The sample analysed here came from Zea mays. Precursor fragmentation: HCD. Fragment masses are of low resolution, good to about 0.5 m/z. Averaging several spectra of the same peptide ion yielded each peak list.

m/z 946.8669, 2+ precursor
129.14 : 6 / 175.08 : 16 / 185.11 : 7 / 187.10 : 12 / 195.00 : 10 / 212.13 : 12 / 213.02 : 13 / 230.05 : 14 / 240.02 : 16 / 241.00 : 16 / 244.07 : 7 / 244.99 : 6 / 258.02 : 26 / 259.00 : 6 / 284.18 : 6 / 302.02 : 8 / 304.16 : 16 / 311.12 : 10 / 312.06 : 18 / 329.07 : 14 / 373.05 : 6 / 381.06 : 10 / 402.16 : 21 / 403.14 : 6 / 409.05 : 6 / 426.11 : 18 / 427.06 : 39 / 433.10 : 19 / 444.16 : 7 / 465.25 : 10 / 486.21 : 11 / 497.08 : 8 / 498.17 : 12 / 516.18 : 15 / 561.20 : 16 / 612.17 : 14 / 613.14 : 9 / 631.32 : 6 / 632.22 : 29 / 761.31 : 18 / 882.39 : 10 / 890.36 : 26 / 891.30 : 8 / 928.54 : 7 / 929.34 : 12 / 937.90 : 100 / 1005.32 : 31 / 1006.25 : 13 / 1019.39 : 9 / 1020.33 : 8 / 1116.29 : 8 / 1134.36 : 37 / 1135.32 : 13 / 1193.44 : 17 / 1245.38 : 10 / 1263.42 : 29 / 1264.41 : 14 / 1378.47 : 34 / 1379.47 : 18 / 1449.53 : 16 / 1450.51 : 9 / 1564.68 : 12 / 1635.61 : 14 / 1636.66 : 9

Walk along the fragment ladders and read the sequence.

The neutral mass is 1891.719 Da for the 2+ precursor at m/z 946.8669.

y series, read from the C-terminus, starting from water plus a proton (19.018):
y1 175.08: +156.06 = R
y2 304.16: +129.08 = E
y3 433.10: +128.94 = E
y4 561.20: +128.10 = K/Q
y5 632.22: +71.02 = A
y6 761.31: +129.09 = E
y7 890.36: +129.05 = E
y8 1005.32: +114.96 = D
y9 1134.36: +129.04 = E
y10 1263.42: +129.06 = E
y11 1378.47: +115.05 = D
y12 1449.53: +71.06 = A
y13 1564.68: +115.15 = D
y14 1635.61: +70.93 = A
Interval from the last y ion to the full peptide (MH+): 257.12 = tentatively A + W, or E + K/Q, or R + T, order unknown

The b series is read from the N-terminus and starts from a proton (1.007):
b2 258.02: +257.01 = tentatively A + W, or E + K/Q, or R + T, order unknown
b3 329.07: +71.05 = A
b4 444.16: +115.09 = D

The steps fix (257.01 Da)ADADEEDEEA(K/Q)EER, where a mass stands for residues that they leave open.

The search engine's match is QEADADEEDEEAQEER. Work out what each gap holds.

- QE: calculated 257.101, observed 257.01
Whole peptide: calculated 1891.719 Da, measured 1891.719.

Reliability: near certain
Ion assignments: y1 175.08; y2 304.16; y3 433.10; y4 561.20; y5 632.22; y6 761.31; y7 890.36; y8 1005.32; y9 1134.36; y10 1263.42; y11 1378.47; y12 1449.53; y13 1564.68; y14 1635.61; b2 258.02; b3 329.07; b4 444.16; y9-18 1116.29; y10-18 1245.38; b2-18 240.02; b2-17 241.00; b3-18 311.12; b3-17 312.06; b4-18 426.11; b4-17 427.06; b5-18 497.08; b5-17 498.17; b6-18 612.17; a2 230.05; parent-18(2+) 937.90; y7+i 891.30; y8+i 1006.25; y9+i 1135.32; y10+i 1264.41; y11+i 1379.47; y12+i 1450.51; y14+i 1636.66